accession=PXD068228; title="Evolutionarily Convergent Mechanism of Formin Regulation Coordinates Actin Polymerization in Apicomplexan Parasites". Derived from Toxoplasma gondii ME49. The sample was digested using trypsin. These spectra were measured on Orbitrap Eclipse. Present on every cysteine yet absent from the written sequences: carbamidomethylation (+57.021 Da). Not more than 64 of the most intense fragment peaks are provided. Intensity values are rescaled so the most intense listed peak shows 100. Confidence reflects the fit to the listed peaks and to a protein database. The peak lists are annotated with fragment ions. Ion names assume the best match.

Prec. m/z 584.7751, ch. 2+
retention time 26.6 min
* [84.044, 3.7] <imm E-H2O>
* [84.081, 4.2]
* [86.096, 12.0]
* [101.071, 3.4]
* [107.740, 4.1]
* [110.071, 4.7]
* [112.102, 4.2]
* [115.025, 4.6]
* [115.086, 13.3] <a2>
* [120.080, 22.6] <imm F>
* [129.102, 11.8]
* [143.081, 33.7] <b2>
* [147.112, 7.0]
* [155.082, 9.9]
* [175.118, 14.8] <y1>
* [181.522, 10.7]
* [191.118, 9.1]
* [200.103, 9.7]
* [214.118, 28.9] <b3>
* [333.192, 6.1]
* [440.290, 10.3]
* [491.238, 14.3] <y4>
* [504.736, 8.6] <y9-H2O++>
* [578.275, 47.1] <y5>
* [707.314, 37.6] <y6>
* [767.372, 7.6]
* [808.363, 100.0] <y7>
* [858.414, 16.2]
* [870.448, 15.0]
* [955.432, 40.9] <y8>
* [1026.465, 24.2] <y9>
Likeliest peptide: AAAFTESGVCR (99%)
PTMs: only the fixed ones
Backbone bonds with an ion: 7 of 10
Taxon: Toxoplasma gondii
Neutral mass: 1167.536 Da
Order not fixed by the main ion series: G8-C10